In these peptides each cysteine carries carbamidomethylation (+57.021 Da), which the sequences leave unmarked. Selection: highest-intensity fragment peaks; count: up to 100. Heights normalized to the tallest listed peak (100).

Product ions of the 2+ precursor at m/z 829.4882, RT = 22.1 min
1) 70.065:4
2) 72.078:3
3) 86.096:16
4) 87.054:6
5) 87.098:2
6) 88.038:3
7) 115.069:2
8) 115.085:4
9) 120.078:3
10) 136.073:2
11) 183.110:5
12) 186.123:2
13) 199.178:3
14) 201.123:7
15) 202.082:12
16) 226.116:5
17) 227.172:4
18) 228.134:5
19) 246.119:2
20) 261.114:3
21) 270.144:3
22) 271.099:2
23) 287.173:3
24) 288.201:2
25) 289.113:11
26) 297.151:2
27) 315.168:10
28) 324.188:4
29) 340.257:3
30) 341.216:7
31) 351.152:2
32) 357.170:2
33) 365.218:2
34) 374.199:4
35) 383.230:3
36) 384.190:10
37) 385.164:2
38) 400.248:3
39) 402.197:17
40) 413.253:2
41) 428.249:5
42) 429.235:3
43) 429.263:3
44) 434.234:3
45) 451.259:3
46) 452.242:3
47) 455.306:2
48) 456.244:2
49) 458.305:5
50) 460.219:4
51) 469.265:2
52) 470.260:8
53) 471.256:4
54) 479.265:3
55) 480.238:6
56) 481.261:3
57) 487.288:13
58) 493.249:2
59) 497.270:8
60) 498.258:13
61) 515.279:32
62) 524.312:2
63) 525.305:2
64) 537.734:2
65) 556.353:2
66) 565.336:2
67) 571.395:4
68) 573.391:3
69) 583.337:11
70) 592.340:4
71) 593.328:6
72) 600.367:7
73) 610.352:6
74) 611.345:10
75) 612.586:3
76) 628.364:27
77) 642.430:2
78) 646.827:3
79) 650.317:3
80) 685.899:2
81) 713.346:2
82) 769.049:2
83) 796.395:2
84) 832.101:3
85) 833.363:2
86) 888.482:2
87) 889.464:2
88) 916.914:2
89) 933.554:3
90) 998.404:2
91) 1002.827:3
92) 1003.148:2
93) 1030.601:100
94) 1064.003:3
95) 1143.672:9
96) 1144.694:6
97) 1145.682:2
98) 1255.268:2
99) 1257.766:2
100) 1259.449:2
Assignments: 288.20: y2+ +LR, 458.31: y4+ +AV, 571.40: y5+ +I, 642.43: y6+ +A, 933.55: y8+ +QY, 1030.60: y9+ +P, 1143.67: y10+ +I, 685.90: y12++ +NL, 201.12: b2+ +LS, 402.20: b4+ +SN, 515.28: b5+ +L, 628.36: b6+ +I, 183.11: b2-H2O+, 270.14: b3-H2O+, 384.19: b4-H2O+, 385.16: b4-NH3+, 497.27: b5-H2O+, 498.26: b5-NH3+, 610.35: b6-H2O+, 611.35: b6-NH3+, 487.29: a5+, 600.37: a6+, 199.18: internal LI-CO, 202.08: internal SN, 226.12: internal PQ, 227.17: internal LI, 228.13: internal NL, 289.11: internal SSN, 315.17: internal SNL, 341.22: internal NLI, 428.25: internal SNLI, 460.22: internal PQYA, 70.07: immonium P, 72.08: immonium V, 86.10: immonium L/I, 87.05: immonium N, 136.07: immonium Y, 87.10: immonium L/I isotope
Assignment: LSSNLIPQYAIAVLR (99%)
Formula: C76H128N20O21
Mass error: +3.3 ppm
Intensity explained: 68%
Backbone bonds with an ion: 10 of 14
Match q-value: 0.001
Precursor neutral mass: 1656.962 Da
Residues the ladder does not order: L1-S2, Q8-Y9, A12-V13, L14-R15

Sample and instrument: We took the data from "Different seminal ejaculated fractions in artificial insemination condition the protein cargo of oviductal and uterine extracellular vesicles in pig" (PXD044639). Sample source (organism): Sus scrofa domesticus. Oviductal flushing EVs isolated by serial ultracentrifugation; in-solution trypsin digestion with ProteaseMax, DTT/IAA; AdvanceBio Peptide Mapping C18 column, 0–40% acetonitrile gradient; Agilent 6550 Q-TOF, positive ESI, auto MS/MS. Protease: trypsin. For these spectra the fragmentation method was CID.